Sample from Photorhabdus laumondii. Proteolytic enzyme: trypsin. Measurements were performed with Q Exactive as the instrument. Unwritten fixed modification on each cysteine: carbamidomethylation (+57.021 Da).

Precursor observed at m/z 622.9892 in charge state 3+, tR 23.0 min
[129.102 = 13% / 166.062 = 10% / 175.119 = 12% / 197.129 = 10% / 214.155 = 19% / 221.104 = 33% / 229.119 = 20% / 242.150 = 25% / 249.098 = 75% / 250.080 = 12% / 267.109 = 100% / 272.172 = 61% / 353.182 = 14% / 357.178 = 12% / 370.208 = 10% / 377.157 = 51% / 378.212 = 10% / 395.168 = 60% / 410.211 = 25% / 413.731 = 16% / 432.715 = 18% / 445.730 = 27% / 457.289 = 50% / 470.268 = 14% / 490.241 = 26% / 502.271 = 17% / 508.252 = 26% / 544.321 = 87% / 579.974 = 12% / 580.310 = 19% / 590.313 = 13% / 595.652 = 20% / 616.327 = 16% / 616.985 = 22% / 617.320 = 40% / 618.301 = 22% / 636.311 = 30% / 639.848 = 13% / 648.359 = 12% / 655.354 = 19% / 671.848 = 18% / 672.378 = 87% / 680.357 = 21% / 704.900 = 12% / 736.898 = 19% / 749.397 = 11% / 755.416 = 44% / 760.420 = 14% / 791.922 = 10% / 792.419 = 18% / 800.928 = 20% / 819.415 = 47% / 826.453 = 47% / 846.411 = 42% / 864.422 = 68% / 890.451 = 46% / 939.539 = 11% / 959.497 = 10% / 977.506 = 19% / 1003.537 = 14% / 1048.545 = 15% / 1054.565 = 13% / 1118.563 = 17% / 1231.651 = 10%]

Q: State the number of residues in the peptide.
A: Length: 16 residues.

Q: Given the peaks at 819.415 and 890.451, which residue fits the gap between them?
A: The distance between the peaks is 71.036, which fits the residue mass of alanine (A), 71.037.

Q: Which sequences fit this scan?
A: {"EHQIQLDIAM[Oxidation]QSGKPR": 0.99}

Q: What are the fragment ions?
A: 267.109 (b2+), 672.378 (y6+), 544.321 (y5+), 249.098 (b2-H2O+), 864.422 (b7+), 272.172 (y2+), 395.168 (b3+), 377.157 (b3-H2O+), 457.289 (y4+), 826.453 (y8-CH4SO+), 819.415 (y7+), 890.451 (y8+), 755.416 (y7-CH4SO+), 846.411 (b7-H2O+), 617.320 (precursor-H2O+++ isotope), 636.311 (b5+), 445.730 (y8++), 508.252 (b4+), 490.241 (b4-H2O+), 410.211 (y7++), 242.150 (internal-QI), 618.301 (b5-H2O+), 616.985 (precursor-H2O+++), 680.357 (y12++), 229.119 (internal-LD), 800.928 (y14++), 736.898 (y13++), 214.155 (internal-QI-CO), 655.354 (y6-NH3+), 580.310 (y15+++ isotope), 977.506 (b8+), 671.848 (y12-NH3++), 432.715 (b7++), 792.419 (y14-NH3++), 1118.563 (y10+), 502.271 (y9++), 616.327 (y11++), 413.731 (y8-CH4SO++), 1048.545 (b9+), 470.268 (y9-CH4SO++), 1003.537 (y9+), 1054.565 (y10-CH4SO+), 175.119 (y1+), 704.900 (y13-CH4SO++), 357.178 (internal-QLD), 648.359 (y12-CH4SO++), 579.974 (y15+++), 749.397 (b6+), 939.539 (y9-CH4SO+), 959.497 (b8-H2O+), 370.208 (internal-QIQ), 791.922 (y14-H2O++), 378.212 (y7-CH4SO++), 1231.651 (y11+)